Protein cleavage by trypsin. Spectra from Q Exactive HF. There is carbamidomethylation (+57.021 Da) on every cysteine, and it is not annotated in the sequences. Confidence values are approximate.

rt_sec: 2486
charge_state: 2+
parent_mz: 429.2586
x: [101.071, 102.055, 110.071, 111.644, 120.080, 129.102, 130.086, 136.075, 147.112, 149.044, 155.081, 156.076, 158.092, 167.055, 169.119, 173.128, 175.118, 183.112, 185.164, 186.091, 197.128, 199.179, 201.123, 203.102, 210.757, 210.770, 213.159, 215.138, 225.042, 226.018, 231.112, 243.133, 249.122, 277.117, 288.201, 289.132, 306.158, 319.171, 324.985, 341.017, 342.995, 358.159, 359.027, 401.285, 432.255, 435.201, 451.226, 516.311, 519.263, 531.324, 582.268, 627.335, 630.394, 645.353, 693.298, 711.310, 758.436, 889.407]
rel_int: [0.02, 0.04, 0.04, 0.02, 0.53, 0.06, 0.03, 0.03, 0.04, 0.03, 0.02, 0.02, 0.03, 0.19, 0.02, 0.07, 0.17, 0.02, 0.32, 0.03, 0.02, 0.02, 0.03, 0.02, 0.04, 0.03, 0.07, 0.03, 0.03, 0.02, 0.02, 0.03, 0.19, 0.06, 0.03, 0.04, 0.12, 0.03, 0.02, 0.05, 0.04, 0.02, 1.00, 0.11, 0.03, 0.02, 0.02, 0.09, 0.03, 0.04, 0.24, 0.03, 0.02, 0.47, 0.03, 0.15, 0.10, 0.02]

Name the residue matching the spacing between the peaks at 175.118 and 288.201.
The observed gap, 113.083, agrees with the residue mass of leucine or isoleucine (L/I), 113.084.

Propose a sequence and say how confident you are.
VIEDLIR
Estimated probability: 99%
Competing matches: none in contention

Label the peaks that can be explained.
- Imm-E, 102.06
- y1-17, 158.09
- y1, 175.12
- a2, 185.16
- b2, 213.16
- y2, 288.20
- internal IED, 358.16
- y3, 401.29
- y4, 516.31
- y5, 645.35
- y6, 758.44